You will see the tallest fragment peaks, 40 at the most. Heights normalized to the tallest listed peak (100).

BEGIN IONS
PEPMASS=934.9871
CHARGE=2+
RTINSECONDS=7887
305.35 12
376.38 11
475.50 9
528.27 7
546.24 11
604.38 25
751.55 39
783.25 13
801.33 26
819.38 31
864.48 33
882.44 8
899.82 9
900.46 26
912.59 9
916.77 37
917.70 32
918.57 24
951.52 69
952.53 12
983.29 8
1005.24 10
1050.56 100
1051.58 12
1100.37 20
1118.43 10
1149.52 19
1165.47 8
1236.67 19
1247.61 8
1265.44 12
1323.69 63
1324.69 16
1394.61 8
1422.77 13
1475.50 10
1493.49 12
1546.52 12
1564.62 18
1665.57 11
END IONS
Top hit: MDSLVSSVVSLFEVATGK - almost certain
Molecular formula: C82H137N19O28S
Theoretical neutral mass: 1867.9601 Da
Error: -0.3 ppm
Explained intensity: 78%
Neutral mass: 1867.960 Da
Order not shown by the fragments: M1-L4, T16-K18
Fragment assignments: {"305.35": "y3+", "376.38": "y4+", "475.50": "y5+", "528.27": "b5-H2O+", "546.24": "b5+", "604.38": "y6+", "751.55": "y7+", "801.33": "b8-H2O+", "819.38": "b8+", "864.48": "y8+", "900.46": "b9-H2O+", "951.52": "y9+", "952.53": "y9+ isotope", "1005.24": "b10+", "1050.56": "y10+", "1051.58": "y10+ isotope", "1100.37": "b11-H2O+", "1118.43": "b11+", "1149.52": "y11+", "1236.67": "y12+", "1247.61": "b12-H2O+", "1265.44": "b12+", "1323.69": "y13+", "1324.69": "y13+ isotope", "1394.61": "b13+", "1422.77": "y14+", "1493.49": "b14+", "1564.62": "b15+"}

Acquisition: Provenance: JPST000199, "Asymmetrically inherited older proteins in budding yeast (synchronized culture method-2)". In terms of species, the sample is from Saccharomyces cerevisiae. Sample details: run type: fraction series; material: daughter cells; time: one synchronized cell cycle from virgin G1 cells; fraction: 3. The peptides come from proteins digested with trypsin. Instrument of acquisition: LTQ Orbitrap. Expect fragment mass errors of up to 0.5 m/z.